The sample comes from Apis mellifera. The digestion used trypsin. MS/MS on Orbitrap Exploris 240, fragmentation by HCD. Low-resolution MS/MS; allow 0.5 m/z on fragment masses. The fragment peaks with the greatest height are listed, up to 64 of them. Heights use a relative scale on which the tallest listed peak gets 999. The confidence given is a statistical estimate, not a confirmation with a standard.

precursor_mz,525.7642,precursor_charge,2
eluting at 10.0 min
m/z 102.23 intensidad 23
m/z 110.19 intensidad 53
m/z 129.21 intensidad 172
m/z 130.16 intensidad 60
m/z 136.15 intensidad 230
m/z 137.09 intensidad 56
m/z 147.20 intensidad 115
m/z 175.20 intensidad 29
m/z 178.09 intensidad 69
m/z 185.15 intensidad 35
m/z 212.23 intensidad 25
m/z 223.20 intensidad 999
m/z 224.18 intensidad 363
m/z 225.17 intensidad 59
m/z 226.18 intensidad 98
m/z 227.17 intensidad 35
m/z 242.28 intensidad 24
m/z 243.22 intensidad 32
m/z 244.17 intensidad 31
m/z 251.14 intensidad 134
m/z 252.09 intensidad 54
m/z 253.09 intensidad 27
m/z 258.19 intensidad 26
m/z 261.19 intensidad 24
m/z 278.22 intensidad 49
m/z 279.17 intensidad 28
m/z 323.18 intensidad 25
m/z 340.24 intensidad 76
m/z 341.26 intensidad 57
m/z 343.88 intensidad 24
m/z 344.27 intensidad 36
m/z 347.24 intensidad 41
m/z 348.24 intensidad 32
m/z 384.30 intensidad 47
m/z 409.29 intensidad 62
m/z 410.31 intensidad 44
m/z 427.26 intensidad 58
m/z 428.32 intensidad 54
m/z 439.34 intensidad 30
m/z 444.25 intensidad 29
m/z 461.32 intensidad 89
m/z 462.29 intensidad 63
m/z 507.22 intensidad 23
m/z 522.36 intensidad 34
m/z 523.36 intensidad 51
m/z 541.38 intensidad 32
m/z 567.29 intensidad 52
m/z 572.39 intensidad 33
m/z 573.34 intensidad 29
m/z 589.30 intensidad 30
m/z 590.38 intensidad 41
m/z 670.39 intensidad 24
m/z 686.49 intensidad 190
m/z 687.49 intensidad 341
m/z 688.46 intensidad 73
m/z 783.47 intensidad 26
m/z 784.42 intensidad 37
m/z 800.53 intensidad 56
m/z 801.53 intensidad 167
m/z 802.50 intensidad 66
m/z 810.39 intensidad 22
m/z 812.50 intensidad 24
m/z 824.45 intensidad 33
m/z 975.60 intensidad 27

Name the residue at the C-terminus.
K (lysine).

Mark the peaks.
mz,ion
223.20,a2+
136.15,Y immonium
686.49,y6+
129.21,y1-H2O+
251.14,b2+
147.20,y1+
461.32,y4+
462.29,b4+
800.53,y7+
590.38,b5+
243.22,y2-NH3+
783.47,y7-NH3+
242.28,y2-H2O+

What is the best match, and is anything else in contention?
SYNPQNSIK (99%)

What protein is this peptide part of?
Dolichyl-diphosphooligosaccharide--protein glycosyltransferase 48 kDa subunit (552051, A0A7M7IM62), residues 199 to 207.